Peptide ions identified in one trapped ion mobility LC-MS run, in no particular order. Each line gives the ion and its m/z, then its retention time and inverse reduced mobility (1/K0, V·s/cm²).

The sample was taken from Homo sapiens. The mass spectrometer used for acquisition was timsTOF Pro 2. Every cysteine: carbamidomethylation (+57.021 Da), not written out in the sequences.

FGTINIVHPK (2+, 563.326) RT 50.9 min; 1/K0 = 0.956
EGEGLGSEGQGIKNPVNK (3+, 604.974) RT 42.9 min; 1/K0 = 0.879
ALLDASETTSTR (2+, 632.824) RT 45.0 min; 1/K0 = 0.978
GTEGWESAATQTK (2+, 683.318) RT 40.4 min; 1/K0 = 0.998
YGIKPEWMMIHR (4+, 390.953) RT 61.0 min; 1/K0 = 0.763
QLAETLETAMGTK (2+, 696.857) RT 63.7 min; 1/K0 = 1.007
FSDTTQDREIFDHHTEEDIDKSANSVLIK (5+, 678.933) RT 64.3 min; 1/K0 = 0.965
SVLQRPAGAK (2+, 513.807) RT 33.0 min; 1/K0 = 0.879
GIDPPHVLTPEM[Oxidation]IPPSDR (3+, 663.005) RT 63.8 min; 1/K0 = 0.893
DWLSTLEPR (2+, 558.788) RT 79.2 min; 1/K0 = 0.889
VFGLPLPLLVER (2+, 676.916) RT 102.0 min; 1/K0 = 0.984
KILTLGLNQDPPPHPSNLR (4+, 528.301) RT 58.0 min; 1/K0 = 0.899
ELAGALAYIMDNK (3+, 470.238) RT 84.4 min; 1/K0 = 0.820
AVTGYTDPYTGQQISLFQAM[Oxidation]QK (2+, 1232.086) RT 77.4 min; 1/K0 = 1.299
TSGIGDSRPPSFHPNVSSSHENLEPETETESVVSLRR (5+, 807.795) RT 60.8 min; 1/K0 = 1.110